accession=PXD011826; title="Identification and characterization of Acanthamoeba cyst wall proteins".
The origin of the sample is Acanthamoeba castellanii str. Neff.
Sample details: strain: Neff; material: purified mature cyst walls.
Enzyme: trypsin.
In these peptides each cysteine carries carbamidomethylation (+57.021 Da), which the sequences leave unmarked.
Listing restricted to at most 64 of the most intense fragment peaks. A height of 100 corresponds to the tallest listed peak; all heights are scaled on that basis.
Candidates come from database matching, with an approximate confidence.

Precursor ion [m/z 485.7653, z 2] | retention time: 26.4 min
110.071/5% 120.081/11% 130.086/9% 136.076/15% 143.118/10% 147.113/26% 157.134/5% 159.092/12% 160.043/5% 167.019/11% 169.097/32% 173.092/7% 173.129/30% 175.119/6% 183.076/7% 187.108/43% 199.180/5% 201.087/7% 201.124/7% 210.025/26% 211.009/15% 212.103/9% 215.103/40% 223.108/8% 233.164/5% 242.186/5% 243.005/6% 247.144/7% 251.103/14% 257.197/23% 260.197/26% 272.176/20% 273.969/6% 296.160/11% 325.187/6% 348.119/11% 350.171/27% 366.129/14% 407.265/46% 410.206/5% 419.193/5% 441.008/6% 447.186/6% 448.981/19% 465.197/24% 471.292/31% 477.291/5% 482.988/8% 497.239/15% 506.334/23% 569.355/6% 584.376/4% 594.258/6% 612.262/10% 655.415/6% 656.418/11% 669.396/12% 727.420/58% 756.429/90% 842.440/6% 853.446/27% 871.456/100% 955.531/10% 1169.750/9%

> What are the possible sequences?
VDSYVFLK (near certain)

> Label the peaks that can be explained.
y7 (871.46), y6 (756.43), y3 (407.27), a2 (187.11), b2 (215.10), y7-H2O (853.45), SYV internal (350.17), y1 (147.11), y2 (260.20), b4 (465.20), y4 (506.33), SYVF internal (497.24), imm(Y) (136.08), SY internal (251.10), DSY internal (366.13), y5 (669.40), imm(F) (120.08), DSY-H2O internal (348.12), y1-NH3 (130.09), SY-CO internal (223.11), VF internal (247.14), b4-H2O (447.19), y2-H2O (242.19), YVF internal (410.21)

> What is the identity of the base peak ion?
You are looking at y7 at m/z 871.456, which corresponds to the last 7 residues (DSYVFLK), charge 1+.

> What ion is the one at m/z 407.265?
The identity of the m/z 407.265 peak is y3: the last 3 residues (FLK), charge 1+.

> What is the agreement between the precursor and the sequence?
The error is -1.1 ppm relative to the theoretical m/z of 485.7658.

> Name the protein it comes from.
WH2 motif domain containing protein (ACA1_127630, L8GE17), residues 89 to 96.